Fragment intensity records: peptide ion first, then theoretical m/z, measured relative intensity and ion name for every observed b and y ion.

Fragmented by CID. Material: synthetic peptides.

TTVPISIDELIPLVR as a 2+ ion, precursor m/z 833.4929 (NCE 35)
274.19=3 y2
302.17=1 b3
387.27=4 y3
399.22=3 b4
484.32=467 y4
512.31=10 b5
597.41=116 y5
599.34=7 b6
634.38=1 y11++
682.91=1000 y12++
710.49=38 y6
712.42=10 b7
732.45=92 y13++
782.97=1 y14++
827.45=1 b8
839.53=40 y7
954.56=158 y8
956.49=11 b9
1067.65=47 y9
1069.58=25 b10
1154.68=130 y10
1182.66=58 b11
1267.76=11 y11
1279.71=2 b12
1364.81=144 y12
1392.80=4 b13
1463.88=5 y13
1491.87=17 b14

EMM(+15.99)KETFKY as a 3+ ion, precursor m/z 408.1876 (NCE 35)
155.59=2 y2++
261.09=12 b2
268.61=8 b4++
383.66=30 b6++
457.19=1000 b7++
457.24=1000 y3
481.74=468 y7++
521.24=55 b8++
536.22=6 b4
547.26=26 y8++
558.29=540 y4
665.26=5 b5
687.33=42 y5
766.31=1 b6
815.43=1 y6
913.38=1 b7
962.47=1 y7

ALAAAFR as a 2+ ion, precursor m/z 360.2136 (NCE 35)
185.13=1000 b2
232.63=1 y4++
256.17=457 b3
268.15=143 y5++
322.19=191 y2
324.70=101 y6++
327.20=268 b4
393.22=504 y3
398.24=130 b5
464.26=760 y4
535.30=668 y5
545.31=23 b6
648.38=12 y6

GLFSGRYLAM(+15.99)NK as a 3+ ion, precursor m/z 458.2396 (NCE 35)
147.11=2 y1
171.11=75 b2
204.60=1 y3++
240.12=2 y4++
261.16=2 y2
296.66=2 y5++
309.67=5 b6++
318.18=33 b3
378.19=2 y6++
391.20=16 b7++
405.21=25 b4
408.19=12 y3
447.75=59 b8++
479.23=40 y4
483.26=6 b9++
484.75=65 y8++
528.27=234 y9++
556.78=2 b10++
601.80=1000 y10++
613.80=4 b11++
618.34=2 b6
658.34=12 y11++
755.38=3 y6
781.40=2 b7
894.48=1 b8
911.48=1 y7

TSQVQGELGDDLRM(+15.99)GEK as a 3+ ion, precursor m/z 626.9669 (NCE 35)
189.09=33 b2
276.16=1 y2
317.15=60 b3
333.18=1 y3
375.20=55 y6++
416.21=115 b4
432.72=17 y7++
480.21=8 y4
490.23=23 y8++
518.74=88 y9++
544.27=54 b5
575.28=130 y10++
601.29=23 b6
636.31=8 y5
639.80=22 y11++
668.31=554 y12++
700.34=30 b13++
730.34=6 b7
732.34=747 y13++
749.40=15 y6
773.86=4 b14++
781.88=1000 y14++
843.42=15 b8
845.91=868 y15++
864.42=9 y7
866.89=5 b16++
889.42=78 y16++
900.44=5 b9
1015.47=2 b10
1130.50=17 b11
1149.56=2 y10